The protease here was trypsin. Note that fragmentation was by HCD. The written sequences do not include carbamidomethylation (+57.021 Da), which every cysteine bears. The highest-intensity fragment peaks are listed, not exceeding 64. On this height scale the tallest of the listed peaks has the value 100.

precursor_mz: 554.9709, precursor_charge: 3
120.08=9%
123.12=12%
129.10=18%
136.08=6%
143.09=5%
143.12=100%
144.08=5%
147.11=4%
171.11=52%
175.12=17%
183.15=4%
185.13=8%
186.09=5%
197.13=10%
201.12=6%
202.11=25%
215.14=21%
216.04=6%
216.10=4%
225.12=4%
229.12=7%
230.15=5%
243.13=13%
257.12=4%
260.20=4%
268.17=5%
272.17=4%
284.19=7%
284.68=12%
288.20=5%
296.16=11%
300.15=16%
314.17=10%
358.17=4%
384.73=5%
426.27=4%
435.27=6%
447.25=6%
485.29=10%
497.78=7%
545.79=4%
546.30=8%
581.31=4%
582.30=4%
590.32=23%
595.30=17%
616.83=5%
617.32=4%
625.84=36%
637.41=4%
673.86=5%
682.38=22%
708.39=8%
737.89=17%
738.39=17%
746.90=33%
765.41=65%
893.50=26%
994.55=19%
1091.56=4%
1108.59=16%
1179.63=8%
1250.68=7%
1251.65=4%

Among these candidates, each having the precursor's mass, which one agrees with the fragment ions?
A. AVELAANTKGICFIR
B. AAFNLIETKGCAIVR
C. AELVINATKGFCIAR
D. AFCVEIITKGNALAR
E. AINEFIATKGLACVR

A: AVELAANTKGICFIR. Tally of matched b and y ions: 19 for A, 1 for B, 4 for C, 2 for D and 2 for E.

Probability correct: 0.99
Annotation:
ion	m/z
a2	143.12
y6	765.41
b2	171.11
y11²⁺	625.84
y13²⁺	746.90
y7	893.50
y10²⁺	590.32
y12²⁺	682.38
int EL-CO	215.14
y8	994.55
y4	595.30
y1	175.12
y13-H2O²⁺+i	738.39
y13-H2O²⁺	737.89
b3	300.15
y9	1108.59
int EL	243.13
int ELA-H2O	296.16
int ELA	314.17
immonium F	120.08
y5	708.39
y10	1179.63
int LA	185.13
int VE	229.12
y8²⁺	497.78
y11	1250.68
y3	435.27
y7²⁺	447.25
int VE-CO	201.12
y2	288.20
int TK	230.15
int AN	186.09
y11-H2O²⁺	616.83
y12-NH3²⁺	673.86
y11-NH3²⁺	617.32
y9-NH3	1091.56
int AAN	257.12
y9-H2O²⁺	545.79
y10-H2O²⁺	581.31
int NT	216.10
int EL-H2O	225.12
int AANT	358.17